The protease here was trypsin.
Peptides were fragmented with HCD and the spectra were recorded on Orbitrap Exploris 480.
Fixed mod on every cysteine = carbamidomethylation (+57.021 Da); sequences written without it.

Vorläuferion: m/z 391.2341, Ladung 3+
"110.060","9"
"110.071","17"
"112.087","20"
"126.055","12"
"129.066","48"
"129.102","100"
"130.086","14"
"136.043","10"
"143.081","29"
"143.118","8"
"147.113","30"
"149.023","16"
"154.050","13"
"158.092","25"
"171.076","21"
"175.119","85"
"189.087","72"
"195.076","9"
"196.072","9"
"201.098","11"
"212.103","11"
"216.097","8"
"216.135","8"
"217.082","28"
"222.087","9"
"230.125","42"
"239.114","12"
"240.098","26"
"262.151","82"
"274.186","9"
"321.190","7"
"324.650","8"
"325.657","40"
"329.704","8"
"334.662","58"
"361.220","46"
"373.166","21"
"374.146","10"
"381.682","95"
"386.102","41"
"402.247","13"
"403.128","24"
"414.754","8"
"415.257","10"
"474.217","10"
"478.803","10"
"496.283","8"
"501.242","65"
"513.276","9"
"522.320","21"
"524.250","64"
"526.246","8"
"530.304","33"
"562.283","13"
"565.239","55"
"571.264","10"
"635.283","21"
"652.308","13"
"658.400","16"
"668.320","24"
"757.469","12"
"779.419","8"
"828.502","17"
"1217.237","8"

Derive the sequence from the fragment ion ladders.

The precursor ion at m/z 391.2341 carries charge 3+, so its neutral mass is 1170.680 Da.

y ions in order from the C-terminus, measured from water plus a proton (19.018):
y1 175.119: +156.101 = R
y2 274.186: +99.067 = V
y3 402.247: +128.061 = Q
y4 530.304: +128.057 = Q
y5 658.400: +128.096 = K
y6 757.469: +99.069 = V
y7 828.502: +71.033 = A
Remaining mass between the last y ion and MH+: 343.19 = a gap, left open

b series, read from the N-terminus, beginning at a proton (1.007):
b? 129.066: +128.059 = possibly Q, or A + G (order not shown)
b? 216.097: +87.031 = S

Across the two ladders, b 216.097 to the complement of y 828.502: 128.10 = K

Sequence with mass gaps: [128.059 Da]SKAVKQQVR.

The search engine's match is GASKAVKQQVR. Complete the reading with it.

128.059 = GA (calculated 128.059)
Its calculated mass is 1170.683 Da, and the precursor gives 1170.680.

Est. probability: 0.99
Annotation:
| m/z | ion |
|---|---|
| 175.119 | y1 |
| 274.186 | y2 |
| 402.247 | y3 |
| 530.304 | y4 |
| 658.400 | y5 |
| 329.704 | y5^2+ |
| 757.469 | y6 |
| 828.502 | y7 |
| 414.754 | y7^2+ |
| 478.803 | y8^2+ |
| 522.320 | y9^2+ |
| 129.066 | b2 |
| 216.097 | b3 |
| 158.092 | y1-NH3 |
| 513.276 | y4-NH3 |
| 321.190 | y5-NH3^2+ |
| 496.283 | b6-H2O |
| 112.087 | immonium R-NH3 |